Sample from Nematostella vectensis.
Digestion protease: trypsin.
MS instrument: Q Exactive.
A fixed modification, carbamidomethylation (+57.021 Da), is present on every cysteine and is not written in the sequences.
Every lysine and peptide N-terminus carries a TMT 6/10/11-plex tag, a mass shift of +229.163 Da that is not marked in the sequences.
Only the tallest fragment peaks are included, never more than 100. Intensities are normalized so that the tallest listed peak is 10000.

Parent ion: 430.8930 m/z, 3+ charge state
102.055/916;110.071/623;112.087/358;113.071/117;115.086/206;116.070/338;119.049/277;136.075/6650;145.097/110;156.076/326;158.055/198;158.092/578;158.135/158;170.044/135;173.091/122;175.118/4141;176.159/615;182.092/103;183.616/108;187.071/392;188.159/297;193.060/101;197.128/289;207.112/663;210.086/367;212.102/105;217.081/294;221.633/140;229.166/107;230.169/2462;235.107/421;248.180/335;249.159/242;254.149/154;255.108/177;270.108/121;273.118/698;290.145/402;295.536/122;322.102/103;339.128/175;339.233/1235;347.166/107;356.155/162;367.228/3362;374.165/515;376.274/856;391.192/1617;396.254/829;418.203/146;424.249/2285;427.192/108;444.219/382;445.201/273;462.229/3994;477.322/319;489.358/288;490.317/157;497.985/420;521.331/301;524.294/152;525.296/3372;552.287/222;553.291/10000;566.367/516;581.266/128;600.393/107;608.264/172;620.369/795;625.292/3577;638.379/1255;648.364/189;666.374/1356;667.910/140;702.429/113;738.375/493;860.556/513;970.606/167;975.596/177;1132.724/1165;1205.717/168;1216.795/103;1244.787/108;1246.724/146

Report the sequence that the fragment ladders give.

The precursor at m/z 430.8930, charge 3+, has a neutral mass of 1289.657 Da.

From a start of water plus a proton (19.018), the y ions read from the C-terminal end:
y1 175.118: +156.100 = R
y2 290.145: +115.027 = D
y3 391.192: +101.047 = T
y4 462.229: +71.037 = A
y5 625.292: +163.063 = Y
y6 738.375: +113.083 = L/I
Gap between the last y ion and the whole peptide (MH+): 552.29 = maybe H + W, after taking off the terminal +229.16; order not shown

b series read N-terminus first; origin at a proton (1.007):
b1 367.228: +366.221 = H with the terminal +229.16
b2 424.249: +57.021 = G
b3 553.291: +129.042 = E
b4 666.374: +113.083 = L/I

The matching sequence is HGEIYATDR, which has a calculated mass of 1289.657 Da. Note that the steps do not separate L from I.

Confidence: 0.99
Peaks accounted for: 175.118 (y1) | 290.145 (y2) | 391.192 (y3) | 462.229 (y4) | 625.292 (y5) | 738.375 (y6) | 367.228 (b1) | 424.249 (b2) | 553.291 (b3) | 666.374 (b4) | 158.092 (y1-17) | 273.118 (y2-17) | 374.165 (y3-17) | 444.219 (y4-18) | 445.201 (y4-17) | 608.264 (y5-17) | 648.364 (b4-18) | 339.233 (a1) | 396.254 (a2) | 525.296 (a3) | 638.379 (a4) | 145.097 (internal AT-28) | 173.091 (internal AT) | 187.071 (internal GE) | 207.112 (internal YA-28) | 217.081 (internal TD) | 235.107 (internal YA) | 102.055 (imm E) | 110.071 (imm H) | 112.087 (imm R-17) | 136.075 (imm Y) | 230.169 (cleaved tag)